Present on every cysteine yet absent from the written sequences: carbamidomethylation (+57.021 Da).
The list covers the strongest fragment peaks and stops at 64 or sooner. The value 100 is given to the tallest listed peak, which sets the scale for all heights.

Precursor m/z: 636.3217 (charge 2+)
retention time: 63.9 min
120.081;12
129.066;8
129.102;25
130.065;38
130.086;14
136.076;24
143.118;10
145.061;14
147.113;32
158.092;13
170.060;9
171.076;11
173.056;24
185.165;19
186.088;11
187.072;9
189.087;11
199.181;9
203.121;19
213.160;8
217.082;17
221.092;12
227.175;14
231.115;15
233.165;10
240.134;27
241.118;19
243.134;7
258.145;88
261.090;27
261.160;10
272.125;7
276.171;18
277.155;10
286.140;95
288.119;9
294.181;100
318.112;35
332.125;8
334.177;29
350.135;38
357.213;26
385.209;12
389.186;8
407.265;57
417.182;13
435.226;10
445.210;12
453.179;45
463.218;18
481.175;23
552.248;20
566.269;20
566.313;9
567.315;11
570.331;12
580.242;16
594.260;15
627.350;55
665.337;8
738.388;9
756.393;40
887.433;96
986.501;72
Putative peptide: (+42.01)-SGVVMEGYLFK
Conf.: secure
Not ruled out: none found
PTMs: acetylation on the N-terminus
Bond coverage: 9 of 10
Organism: Homo sapiens
Ion assignments: 120.081 Imm-F | 129.102 y1-H2O | 130.086 y1-NH3 | 136.076 Imm-Y | 147.113 y1 | 187.072 b2 | 203.121 internal-VM-CO | 221.092 internal-GY | 231.115 internal-VM | 233.165 internal-LF-CO | 258.145 a3 | 261.090 internal-ME | 261.160 internal-LF | 276.171 y2-H2O | 277.155 y2-NH3 | 286.140 b3 | 294.181 y2 | 318.112 internal-MEG | 332.125 internal-EGY-H2O | 334.177 internal-GYL | 350.135 internal-EGY | 357.213 a4 | 385.209 b4 | 407.265 y3 | 417.182 internal-VMEG | 463.218 internal-EGYL | 481.175 internal-MEGY | 570.331 y4 | 627.350 y5 | 738.388 y6-H2O | 756.393 y6 | 887.433 y7 | 986.501 y8

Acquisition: Sample: Homo sapiens. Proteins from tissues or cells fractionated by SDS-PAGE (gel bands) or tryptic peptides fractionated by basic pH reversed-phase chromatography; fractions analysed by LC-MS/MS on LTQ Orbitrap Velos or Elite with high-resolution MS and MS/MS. Sample details: clinical group: histologically normal; time: adult; material: monocytes; extract: basic reversed-phase peptide fractionation; method: basic reversed-phase fractionation, LTQ Orbitrap Elite; fraction: 26. Spectra were acquired by HCD fragmentation.